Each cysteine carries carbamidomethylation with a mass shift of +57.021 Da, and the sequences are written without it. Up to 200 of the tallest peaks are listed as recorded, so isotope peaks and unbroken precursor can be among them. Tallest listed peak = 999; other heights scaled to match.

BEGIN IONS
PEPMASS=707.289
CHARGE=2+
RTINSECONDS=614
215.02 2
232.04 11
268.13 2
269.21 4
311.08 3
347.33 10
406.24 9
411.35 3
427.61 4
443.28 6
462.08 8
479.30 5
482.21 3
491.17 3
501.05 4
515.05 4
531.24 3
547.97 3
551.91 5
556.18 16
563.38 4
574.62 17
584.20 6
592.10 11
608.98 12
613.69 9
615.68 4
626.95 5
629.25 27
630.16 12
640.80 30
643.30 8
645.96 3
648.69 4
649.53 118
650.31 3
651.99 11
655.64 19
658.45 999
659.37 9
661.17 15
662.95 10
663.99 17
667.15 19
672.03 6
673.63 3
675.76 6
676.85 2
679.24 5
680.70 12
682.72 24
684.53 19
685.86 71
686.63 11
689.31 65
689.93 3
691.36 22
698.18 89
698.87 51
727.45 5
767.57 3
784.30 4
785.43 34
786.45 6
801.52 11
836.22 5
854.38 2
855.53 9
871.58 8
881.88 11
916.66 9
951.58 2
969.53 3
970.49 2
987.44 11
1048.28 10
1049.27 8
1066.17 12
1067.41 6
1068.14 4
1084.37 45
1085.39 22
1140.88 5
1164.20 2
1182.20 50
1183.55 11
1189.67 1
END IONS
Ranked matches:
1) LTQNRGDS(+79.97)DDGR (prob. 90%)
Modified residues: phosphorylation on S8; Chemical formula: C50H85N20O26P; Explained intensity: 57%; Bonds covered: 1 of 11
Fragment annotation: precursor-H3PO4++ at 658.45, precursor-H2O++ at 698.18, b10-H3PO4 at 1084.37, b7 at 785.43, y5 at 629.25, b10-H3PO4 iso1 at 1085.39, y5 iso1 at 630.16, b7 iso1 at 786.45

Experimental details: Sample: Mus musculus. Experimental condition: run type: fraction series; material: testis; extract: phosphopeptides, SCX-IMAC enrichment; fraction: 10. The proteins were cleaved with trypsin. Acquired on LTQ Orbitrap with CID. Fragments were measured at unit resolution, so match them within 0.5 m/z.